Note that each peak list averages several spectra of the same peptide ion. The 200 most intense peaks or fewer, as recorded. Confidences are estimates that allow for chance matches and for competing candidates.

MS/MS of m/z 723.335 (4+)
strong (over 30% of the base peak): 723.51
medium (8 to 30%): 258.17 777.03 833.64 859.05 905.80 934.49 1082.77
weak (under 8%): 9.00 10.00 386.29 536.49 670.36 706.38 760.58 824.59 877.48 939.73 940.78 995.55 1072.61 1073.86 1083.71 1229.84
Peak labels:
y8: 877.48
y9: 934.49
y10^2: 536.49
y14^2: 777.03
y15^2: 833.64
y17^2: 939.73
y20^2: 1082.77
y24^3: 859.05
y2-NH3: 258.17
y3-H2O: 386.29
y15-H2O^2: 824.59
b11-H2O: 995.55
y26-H2O^3 or y26-NH3^3: 905.80
Top candidate: SASAADSHTNALVLENTHHGASEDAEQK
Chance of being right: 90%
Other possibilities: none found
Modified residues: none
Elemental formula: C117H184N38O48
Monoisotopic mass: 2889.3125 Da

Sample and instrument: The sample originates from Zea mays. Precursor fragmentation: HCD. Fragment m/z values are accurate only to about 0.5.